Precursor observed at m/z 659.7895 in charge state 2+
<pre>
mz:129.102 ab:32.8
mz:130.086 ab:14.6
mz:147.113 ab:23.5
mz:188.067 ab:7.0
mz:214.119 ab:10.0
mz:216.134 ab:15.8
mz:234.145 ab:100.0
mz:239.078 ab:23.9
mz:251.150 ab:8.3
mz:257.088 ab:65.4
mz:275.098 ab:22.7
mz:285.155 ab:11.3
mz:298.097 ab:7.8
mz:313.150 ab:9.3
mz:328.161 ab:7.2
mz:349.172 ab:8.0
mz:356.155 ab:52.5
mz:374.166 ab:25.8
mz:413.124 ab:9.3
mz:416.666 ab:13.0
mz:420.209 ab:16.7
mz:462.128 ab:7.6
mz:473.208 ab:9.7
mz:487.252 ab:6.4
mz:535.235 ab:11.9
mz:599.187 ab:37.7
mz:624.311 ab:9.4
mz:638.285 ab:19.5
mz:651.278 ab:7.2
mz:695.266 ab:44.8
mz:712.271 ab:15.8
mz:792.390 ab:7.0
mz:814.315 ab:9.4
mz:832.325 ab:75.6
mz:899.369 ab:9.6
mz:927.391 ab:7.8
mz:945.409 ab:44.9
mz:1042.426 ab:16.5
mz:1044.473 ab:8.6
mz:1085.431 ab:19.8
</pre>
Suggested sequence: (+43.01)-GSSVIHC(+57.02)DADSK
Conf.: 0.90
PTMs: carbamylation on the N-terminus and carbamidomethylation on C7
Formula: C51H83N17O22S
Mass error: +1.9 ppm
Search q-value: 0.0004
Residues whose order the peaks leave open: G1-S2
Identified fragments: {"y1-H2O": 129.102, "y1-NH3": 130.086, "y1": 147.113, "b2": 188.067, "y2-H2O": 216.134, "y2": 234.145, "int. IH": 251.150, "b3-H2O": 257.088, "b3": 275.098, "int. HC(+57.02)": 298.097, "y3": 349.172, "b4-H2O": 356.155, "b4": 374.166, "int. HC(+57.02)D": 413.124, "y7++": 416.666, "y4": 420.209, "int. C(+57.02)DAD": 462.128, "y8++": 473.208, "b5": 487.252, "y5": 535.235, "b6": 624.311, "precursor-NH3++": 651.278, "y6": 695.266, "y7-H2O": 814.315, "y7": 832.325, "b8": 899.369, "y8-H2O": 927.391, "y8": 945.409, "y9": 1044.473, "b10": 1085.431}

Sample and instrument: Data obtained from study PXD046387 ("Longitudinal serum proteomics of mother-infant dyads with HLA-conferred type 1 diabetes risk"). The origin of the sample is Homo sapiens. Proteolysis was carried out with trypsin. MS2 spectra: HCD, acquired on Q Exactive HF.